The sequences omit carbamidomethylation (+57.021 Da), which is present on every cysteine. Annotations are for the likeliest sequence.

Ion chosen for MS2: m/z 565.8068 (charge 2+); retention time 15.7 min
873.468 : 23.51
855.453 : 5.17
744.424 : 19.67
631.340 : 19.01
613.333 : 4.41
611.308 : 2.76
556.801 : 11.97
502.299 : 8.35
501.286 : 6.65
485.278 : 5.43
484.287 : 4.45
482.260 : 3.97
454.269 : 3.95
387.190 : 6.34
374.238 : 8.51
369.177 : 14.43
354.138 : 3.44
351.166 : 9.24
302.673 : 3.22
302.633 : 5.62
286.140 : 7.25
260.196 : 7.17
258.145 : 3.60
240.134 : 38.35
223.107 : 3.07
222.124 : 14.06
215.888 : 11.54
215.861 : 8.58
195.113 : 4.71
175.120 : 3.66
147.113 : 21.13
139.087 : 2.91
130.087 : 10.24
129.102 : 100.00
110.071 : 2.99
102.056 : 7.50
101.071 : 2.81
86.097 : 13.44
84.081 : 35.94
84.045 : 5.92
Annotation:
147.113  y1 +K
260.196  y2 +L
374.238  y3 +N
502.299  y4 +Q
631.340  y5 +E
744.424  y6 +L
873.468  y7 +E
501.286  y8 2+ +K
258.145  b2 +EK
387.190  b3 +E
129.102  y1-H2O
130.087  y1-NH3
484.287  y4-H2O
613.333  y5-H2O
855.453  y7-H2O
240.134  b2-H2O
369.177  b3-H2O
482.260  b4-H2O
611.308  b5-H2O
102.056  a1
556.801  prec-H2O 2+
84.045  imm(E-H2O)
84.081  imm(K-NH3)
86.097  imm(L/I)
101.071  imm(Q)
Rank 1: EKELEQNLK (99%)
Modified residues: none; Chemical formula: C48H83N13O18; Calculated monoisotopic mass: 1129.5979 Da; Share of listed intensity explained: 81%; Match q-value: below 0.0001; Taxon: Echinococcus multilocularis; Observed mass: 1129.599 Da; Residues the ladder does not order: none

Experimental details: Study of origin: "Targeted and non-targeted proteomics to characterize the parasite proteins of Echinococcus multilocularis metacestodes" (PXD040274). Source organism: Echinococcus multilocularis. The sample: material: metacestode vesicle tissue; method: nanoLC C18, Q Exactive, data-dependent label-free. Digestion of the proteins employed trypsin. Fragmentation = HCD.